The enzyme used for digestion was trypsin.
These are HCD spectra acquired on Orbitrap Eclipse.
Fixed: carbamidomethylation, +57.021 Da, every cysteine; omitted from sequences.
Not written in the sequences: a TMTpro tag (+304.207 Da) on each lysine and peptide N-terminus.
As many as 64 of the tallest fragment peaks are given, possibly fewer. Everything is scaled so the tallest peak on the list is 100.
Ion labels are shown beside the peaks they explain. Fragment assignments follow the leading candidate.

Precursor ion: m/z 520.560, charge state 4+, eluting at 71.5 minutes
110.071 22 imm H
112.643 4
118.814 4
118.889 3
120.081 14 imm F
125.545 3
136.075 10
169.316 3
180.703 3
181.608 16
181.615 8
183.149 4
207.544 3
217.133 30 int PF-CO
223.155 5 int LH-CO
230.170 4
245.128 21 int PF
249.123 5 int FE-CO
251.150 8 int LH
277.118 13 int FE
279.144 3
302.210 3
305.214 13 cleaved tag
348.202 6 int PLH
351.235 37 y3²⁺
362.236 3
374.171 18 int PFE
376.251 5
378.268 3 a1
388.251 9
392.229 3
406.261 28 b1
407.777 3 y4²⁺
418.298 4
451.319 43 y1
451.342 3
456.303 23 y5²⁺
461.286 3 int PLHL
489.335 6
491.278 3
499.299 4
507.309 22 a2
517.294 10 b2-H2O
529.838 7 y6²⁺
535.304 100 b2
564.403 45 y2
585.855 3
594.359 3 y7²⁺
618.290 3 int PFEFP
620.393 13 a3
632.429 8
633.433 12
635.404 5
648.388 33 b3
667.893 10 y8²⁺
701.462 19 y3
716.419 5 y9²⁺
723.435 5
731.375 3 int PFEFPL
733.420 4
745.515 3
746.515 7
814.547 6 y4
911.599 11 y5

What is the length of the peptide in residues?
12 residues in total.

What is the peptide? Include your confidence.
- TEIPFEFPLHLK (prob. 99%)